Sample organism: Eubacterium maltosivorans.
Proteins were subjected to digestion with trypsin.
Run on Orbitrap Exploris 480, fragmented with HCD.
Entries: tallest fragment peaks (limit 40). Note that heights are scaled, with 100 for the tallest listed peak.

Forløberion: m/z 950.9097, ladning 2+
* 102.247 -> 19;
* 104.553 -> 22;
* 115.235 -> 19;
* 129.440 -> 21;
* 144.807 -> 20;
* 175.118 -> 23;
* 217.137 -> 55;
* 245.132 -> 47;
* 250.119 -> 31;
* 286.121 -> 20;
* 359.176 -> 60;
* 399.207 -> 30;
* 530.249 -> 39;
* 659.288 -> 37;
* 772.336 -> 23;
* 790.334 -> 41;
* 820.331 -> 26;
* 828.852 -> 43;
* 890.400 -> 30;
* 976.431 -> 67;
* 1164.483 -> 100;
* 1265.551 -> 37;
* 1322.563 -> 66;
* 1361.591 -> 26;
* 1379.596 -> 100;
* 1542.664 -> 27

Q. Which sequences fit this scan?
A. MLNYGGTGMSVMEMSHR, probability 0.99

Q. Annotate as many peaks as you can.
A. y(10) = 1164.483; y(13) = 1379.596; y(8) = 976.431; y(12) = 1322.563; b(3) = 359.176; a(2) = 217.137; b(2) = 245.132; y(15)^2 = 828.852; y(6) = 790.334; y(4) = 530.249; y(11) = 1265.551; y(5) = 659.288; y(3) = 399.207; y(14) = 1542.664; y(13)-H2O = 1361.591; y(15)-NH3^2 = 820.331; y(6)-H2O = 772.336; y(1) = 175.118

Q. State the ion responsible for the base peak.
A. The peak at m/z 1164.483 belongs to y(10), i.e. the last 10 residues (GMSVMEMSHR), charge 1+.

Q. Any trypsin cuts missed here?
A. The peptide contains none.